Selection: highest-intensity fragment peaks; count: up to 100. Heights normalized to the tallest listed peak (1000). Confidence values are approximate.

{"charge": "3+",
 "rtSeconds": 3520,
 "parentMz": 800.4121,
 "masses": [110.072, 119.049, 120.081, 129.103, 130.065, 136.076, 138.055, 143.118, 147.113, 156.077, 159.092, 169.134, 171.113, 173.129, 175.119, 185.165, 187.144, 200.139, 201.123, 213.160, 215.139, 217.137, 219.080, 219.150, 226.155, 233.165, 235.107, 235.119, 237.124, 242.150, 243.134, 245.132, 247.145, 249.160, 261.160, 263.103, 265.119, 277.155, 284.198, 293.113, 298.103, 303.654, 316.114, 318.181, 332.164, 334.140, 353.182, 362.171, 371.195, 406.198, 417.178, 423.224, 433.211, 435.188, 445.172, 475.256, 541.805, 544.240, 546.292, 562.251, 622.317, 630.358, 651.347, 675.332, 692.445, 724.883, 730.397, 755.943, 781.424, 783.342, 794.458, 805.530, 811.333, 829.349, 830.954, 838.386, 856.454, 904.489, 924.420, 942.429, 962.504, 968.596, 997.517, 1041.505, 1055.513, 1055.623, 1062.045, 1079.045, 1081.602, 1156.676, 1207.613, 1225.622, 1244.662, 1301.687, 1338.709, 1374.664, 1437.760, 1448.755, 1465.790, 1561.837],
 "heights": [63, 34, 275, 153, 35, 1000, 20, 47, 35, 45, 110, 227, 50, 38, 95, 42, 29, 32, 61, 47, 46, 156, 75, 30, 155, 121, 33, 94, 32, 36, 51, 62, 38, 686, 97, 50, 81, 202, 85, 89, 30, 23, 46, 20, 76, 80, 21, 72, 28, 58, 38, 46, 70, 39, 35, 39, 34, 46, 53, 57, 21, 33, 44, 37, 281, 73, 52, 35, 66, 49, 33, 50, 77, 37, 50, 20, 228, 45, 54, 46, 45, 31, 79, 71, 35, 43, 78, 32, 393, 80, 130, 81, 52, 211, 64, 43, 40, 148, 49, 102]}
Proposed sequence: LYEADFVLFGYPKPENLLRD (confidence 99%)
Calculated mass: 2398.2209 Da
Mass error: -2.7 ppm
Bond coverage: 11 of 19
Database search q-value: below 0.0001
Taxon: Homo sapiens
Neutral mass: 2398.214 Da
Residues the ladder does not order: L1-Y2, A4-D5, P12-K13, P14-E15, N16-D20
Interpreted peaks: Y immonium (136.076), a2 (249.160), y9 (1081.602), F immonium (120.081), y7 (856.454), y11 (1301.687), b2 (277.155), PK internal (226.155), y12 (1448.755), LF-CO internal (233.165), y13 (1561.837), LF internal (261.160), YE internal (293.113), YE-CO internal (265.119), ADF internal (334.140), y17++ (997.517), y18++ (1062.045), y12++ (724.883), DFV internal (362.171), ADFV internal (433.211), y13++ (781.424), b3 (406.198), y10 (1244.662), y14++ (830.954), DF internal (263.103), VL internal (213.160), EAD internal (316.114), y15++ (904.489), y11++ (651.347), VL-CO internal (185.165), DFVL internal (475.256), FV internal (247.145), DF-CO internal (235.107), y5 (630.358), FV-CO internal (219.150), EAD-H2O internal (298.103), y6-H2O++ (371.195), LFG internal (318.181)
Probably co-isolated: AM(ox)LLTSYLPPPLLR/2 at m/z 800.96, with y1 (175.119), b2 (219.080), b3 (332.164), b5 (546.292), y6 (692.445), y7 (805.530), y8 (968.596), y9 (1055.623), y10 (1156.676)

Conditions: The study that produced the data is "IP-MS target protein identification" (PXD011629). The sample: material: SDS-PAGE gel band of immunoprecipitate; treatment: immunoprecipitation with monoclonal antibody; extract: antibody pull-down, in-gel digest. The peptides come from proteins digested with trypsin. Fragmented by HCD.